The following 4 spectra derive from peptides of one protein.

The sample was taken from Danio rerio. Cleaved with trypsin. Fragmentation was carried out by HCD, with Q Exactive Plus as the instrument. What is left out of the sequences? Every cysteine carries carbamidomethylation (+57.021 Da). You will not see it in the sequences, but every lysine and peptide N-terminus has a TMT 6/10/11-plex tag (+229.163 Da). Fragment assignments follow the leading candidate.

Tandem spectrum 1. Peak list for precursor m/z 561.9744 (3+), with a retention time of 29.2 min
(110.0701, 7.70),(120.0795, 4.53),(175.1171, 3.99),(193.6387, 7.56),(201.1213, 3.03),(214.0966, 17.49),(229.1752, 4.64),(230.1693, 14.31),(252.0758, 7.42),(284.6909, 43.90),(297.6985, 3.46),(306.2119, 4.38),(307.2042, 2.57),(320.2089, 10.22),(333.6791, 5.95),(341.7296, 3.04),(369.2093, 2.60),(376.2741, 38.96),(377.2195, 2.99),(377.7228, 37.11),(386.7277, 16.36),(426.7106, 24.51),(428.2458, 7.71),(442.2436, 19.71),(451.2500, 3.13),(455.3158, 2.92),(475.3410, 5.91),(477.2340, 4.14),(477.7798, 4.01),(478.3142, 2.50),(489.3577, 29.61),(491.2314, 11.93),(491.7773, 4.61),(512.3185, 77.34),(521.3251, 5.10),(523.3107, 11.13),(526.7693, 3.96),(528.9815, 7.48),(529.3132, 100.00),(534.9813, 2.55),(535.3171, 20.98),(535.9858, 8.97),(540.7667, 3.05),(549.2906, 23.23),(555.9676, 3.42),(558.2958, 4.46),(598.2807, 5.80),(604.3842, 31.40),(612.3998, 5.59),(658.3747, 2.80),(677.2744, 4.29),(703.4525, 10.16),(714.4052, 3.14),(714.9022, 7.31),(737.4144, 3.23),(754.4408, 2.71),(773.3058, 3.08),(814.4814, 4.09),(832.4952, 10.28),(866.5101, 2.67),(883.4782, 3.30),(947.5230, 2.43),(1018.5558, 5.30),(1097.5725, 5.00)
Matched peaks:
193.6387,b1++
230.1693,cleaved tag
284.6909,b3-H3PO4++
320.2089,b4-H3PO4++
333.6791,b3++
376.2741,y1
377.7228,b5-H3PO4++
426.7106,b5++
442.2436,b6-H3PO4++
489.3577,y2
491.2314,b6++
491.7773,b7-H3PO4++
529.3132,prec-H3PO4+++
540.7667,b7++
549.2906,b8-H3PO4++
555.9676,prec-H2O+++
598.2807,b8++
604.3842,y3
703.4525,y4
754.4408,b5-H3PO4
814.4814,y5-H2O
832.4952,y5
883.4782,b6-H3PO4
947.5230,y6
1018.5558,y7
1097.5725,b8-H3PO4
Proposed peptide: RVT[+79.9663]ADEVDIK (prob. 99%)

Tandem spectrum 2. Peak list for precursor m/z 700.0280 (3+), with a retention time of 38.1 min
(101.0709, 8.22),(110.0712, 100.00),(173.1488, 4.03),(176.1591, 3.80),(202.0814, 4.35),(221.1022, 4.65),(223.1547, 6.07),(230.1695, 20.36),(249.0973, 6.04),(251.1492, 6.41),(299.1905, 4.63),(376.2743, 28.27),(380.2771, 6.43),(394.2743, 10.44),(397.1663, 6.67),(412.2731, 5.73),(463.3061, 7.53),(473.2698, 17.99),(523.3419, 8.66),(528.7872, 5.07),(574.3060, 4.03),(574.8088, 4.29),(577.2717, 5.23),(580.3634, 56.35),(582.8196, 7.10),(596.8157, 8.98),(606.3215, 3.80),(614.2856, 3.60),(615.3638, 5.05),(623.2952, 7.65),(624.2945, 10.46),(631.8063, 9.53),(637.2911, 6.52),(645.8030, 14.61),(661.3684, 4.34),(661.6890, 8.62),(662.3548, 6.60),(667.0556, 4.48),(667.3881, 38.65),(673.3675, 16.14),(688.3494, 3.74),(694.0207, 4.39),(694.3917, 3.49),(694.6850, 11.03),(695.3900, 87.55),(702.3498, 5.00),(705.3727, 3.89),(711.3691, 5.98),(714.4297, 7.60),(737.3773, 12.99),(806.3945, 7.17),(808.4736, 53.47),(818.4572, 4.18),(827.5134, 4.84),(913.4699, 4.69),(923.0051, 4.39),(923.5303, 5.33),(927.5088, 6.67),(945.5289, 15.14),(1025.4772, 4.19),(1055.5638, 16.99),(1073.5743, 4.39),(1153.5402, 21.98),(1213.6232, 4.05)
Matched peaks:
101.0709,imm(Q)
110.0712,imm(H)
202.0814,SN internal
223.1547,HI-CO internal
230.1695,cleaved tag
251.1492,HI internal
376.2743,y1
397.1663,b1
412.2731,b2-H3PO4
473.2698,y6++
523.3419,y2
528.7872,y7-NH3++
580.3634,y3
596.8157,b9-H3PO4++
624.2945,b3
637.2911,b9-NH3++
645.8030,b9++
694.0207,prec-H2O+++
695.3900,y4
702.3498,b10++
737.3773,b4
806.3945,b5-H2O
808.4736,y5
927.5088,b7-H3PO4
945.5289,y6
1025.4772,b7
1055.5638,b8-H3PO4
1153.5402,b8
Proposed peptide: S[+79.9663]LNLSSNQHIDGFK (prob. 99%)

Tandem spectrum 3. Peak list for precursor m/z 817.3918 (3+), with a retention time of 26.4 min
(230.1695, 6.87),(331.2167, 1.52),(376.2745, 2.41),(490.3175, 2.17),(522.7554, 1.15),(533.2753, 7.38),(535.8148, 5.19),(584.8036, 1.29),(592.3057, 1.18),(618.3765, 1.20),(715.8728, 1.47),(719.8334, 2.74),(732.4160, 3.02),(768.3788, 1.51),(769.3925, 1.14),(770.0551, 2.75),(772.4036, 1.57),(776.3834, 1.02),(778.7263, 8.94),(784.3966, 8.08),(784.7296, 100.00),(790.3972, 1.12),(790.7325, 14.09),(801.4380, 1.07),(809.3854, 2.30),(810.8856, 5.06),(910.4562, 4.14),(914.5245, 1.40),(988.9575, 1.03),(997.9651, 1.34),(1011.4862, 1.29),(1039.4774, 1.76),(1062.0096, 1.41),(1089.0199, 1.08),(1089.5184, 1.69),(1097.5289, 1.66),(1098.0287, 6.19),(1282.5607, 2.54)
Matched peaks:
230.1695,cleaved tag
331.2167,b1
376.2745,y1
490.3175,y2
533.2753,b3
535.8148,y7-H3PO4++
584.8036,y7++
618.3765,y3
719.8334,b10++
732.4160,y4
772.4036,y11-H3PO4++
776.3834,b11++
784.7296,prec-H3PO4+++
801.4380,y5-H3PO4
809.3854,b5
810.8856,b12-H3PO4++
910.4562,y13-H3PO4++
914.5245,y6-H3PO4
988.9575,b15-H3PO4++
1011.4862,y15-H3PO4++
1039.4774,b7
1282.5607,b9
Proposed peptide: TSDFETEQDRLS[+79.9663]NQNK (prob. 99%)

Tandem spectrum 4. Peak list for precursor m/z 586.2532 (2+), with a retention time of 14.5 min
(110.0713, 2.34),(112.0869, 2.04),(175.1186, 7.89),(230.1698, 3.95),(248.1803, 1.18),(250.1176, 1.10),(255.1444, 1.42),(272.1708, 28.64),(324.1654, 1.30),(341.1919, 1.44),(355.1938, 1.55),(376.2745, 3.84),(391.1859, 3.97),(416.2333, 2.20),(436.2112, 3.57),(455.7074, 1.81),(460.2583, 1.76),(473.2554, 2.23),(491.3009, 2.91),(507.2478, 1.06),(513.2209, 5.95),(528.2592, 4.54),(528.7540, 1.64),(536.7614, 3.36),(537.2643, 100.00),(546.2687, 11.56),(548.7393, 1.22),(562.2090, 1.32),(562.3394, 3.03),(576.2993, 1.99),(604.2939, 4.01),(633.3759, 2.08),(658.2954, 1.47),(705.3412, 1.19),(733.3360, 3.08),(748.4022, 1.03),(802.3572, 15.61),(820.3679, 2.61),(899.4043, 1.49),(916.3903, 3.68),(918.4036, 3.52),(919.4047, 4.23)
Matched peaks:
112.0869,imm(R-NH3)
175.1186,y1
230.1698,cleaved tag
255.1444,y2-NH3
272.1708,y2
341.1919,y3-H3PO4
416.2333,b2
473.2554,b3
537.2643,prec-H3PO4++
576.2993,a4
604.2939,b4
658.2954,y6-H3PO4
705.3412,a5
733.3360,b5
802.3572,b6-H3PO4
899.4043,b7-H3PO4
Proposed peptide: GEGMES[+79.9663]PR (prob. 99%)

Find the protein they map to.
Pleckstrin homology domain-containing family A member 6 isoform X1 (plekha6, A0AC58GSS8).

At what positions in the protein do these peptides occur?
TSDFETEQDRLSNQNK (895-910), SLNLSSNQHIDGFK (984-997), RVTADEVDIK (1008-1017), GEGMESPR (1025-1032).

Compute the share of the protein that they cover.
The coverage comes to 48 of 1177 residues, or 4%.